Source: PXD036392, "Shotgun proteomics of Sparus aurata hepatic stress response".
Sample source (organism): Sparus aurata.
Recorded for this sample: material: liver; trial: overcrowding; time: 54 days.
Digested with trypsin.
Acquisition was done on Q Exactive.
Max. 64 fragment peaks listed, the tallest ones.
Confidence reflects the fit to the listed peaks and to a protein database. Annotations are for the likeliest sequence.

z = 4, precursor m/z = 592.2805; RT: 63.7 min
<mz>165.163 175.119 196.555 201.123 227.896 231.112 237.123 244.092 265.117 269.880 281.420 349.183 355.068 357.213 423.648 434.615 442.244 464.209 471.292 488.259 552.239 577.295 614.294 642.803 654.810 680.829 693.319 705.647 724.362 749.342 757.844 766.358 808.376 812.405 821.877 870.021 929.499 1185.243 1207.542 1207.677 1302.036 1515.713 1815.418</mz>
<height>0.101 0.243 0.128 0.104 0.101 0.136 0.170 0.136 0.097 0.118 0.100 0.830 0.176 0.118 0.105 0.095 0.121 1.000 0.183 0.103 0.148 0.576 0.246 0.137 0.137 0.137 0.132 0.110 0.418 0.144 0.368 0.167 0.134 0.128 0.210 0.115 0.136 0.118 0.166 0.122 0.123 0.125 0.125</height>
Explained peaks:
464.209 → y4
349.183 → y3
577.295 → y5
724.362 → y6
757.844 → b13(2+)
614.294 → b10(2+)
175.119 → y1
821.877 → b14(2+)
552.239 → b5
749.342 → b13-17(2+)
642.803 → b11(2+)
244.092 → int NE
693.319 → b12(2+)
Putative peptide: LGEHDIYRNEGTEQFIDSSR [confident, 99%]
PTMs: none
Molecular formula: C100H152N30O37
Monoisotopic mass: 2365.0935 Da
Mass error: -0.2 ppm
Intensity explained: 55%
Backbone bonds with an ion: 10 of 19
Measured neutral mass: 2365.093 Da
Order taken from the database: L1-D5, I6-E10